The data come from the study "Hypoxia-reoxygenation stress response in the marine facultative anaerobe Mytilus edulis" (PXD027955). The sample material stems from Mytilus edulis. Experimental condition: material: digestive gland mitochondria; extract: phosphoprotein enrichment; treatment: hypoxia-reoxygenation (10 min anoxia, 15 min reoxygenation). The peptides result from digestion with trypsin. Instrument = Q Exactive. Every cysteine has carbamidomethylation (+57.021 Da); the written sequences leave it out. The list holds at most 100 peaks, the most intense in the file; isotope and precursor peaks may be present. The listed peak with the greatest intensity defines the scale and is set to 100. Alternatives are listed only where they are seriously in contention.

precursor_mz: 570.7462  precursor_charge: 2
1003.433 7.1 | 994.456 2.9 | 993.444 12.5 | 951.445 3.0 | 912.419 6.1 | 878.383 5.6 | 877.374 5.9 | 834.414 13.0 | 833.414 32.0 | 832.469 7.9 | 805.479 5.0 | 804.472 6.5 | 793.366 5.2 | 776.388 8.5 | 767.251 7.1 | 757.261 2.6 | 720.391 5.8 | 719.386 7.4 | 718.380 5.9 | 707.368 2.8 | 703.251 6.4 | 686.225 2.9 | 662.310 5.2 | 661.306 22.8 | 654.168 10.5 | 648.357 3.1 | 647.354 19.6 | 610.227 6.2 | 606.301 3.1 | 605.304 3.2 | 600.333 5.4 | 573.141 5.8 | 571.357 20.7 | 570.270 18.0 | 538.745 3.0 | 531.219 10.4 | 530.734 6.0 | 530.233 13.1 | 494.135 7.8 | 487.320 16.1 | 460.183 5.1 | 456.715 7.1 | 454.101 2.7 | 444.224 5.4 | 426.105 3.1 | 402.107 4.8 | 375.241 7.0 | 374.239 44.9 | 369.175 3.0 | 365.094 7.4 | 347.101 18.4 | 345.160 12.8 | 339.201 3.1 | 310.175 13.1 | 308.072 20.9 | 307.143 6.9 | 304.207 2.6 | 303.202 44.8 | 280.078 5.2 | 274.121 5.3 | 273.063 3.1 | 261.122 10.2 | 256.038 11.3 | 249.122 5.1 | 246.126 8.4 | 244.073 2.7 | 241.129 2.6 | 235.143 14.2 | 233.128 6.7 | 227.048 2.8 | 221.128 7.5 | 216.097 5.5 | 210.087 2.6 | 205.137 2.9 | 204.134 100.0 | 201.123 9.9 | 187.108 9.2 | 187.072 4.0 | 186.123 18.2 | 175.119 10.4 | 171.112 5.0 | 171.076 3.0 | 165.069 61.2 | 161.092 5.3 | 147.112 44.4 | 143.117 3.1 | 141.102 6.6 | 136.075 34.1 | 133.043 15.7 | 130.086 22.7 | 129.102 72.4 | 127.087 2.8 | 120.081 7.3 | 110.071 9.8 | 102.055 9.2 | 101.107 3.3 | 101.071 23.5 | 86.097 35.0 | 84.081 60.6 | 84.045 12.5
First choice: M(+15.99)CGECIAVGK - 99%
Modifications: oxidation on M1; Elemental formula: C44H77N13O16S3; Error: +0.4 ppm; Explained intensity: 58%; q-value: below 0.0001
Marked peaks:
y1: 147.11
y2: 204.13
y3: 303.20
y4: 374.24
y5: 487.32
y6: 647.35
y7: 776.39
y8: 833.41
y9: 993.44
b2: 308.07
b3: 365.09
b4: 494.14
b5: 654.17
b6: 767.25
y1-18: 129.10
y1-17: 130.09
y2-18: 186.12
y2-17: 187.11
b2-64: 244.07
b6-64: 703.25
a2: 280.08
precursor-64(2+): 538.75
CIA internal: 345.16
CGE internal: 347.10
CIAV internal: 444.22
GECI internal: 460.18
Imm-E-18: 84.05
Imm-K-17: 84.08
Imm-L/I: 86.10
Imm-K: 101.11
Imm-E: 102.06
Imm-C(cam): 133.04
y2 iso1: 205.14
y3 iso1: 304.21
y4 iso1: 375.24
y6 iso1: 648.36
y8 iso1: 834.41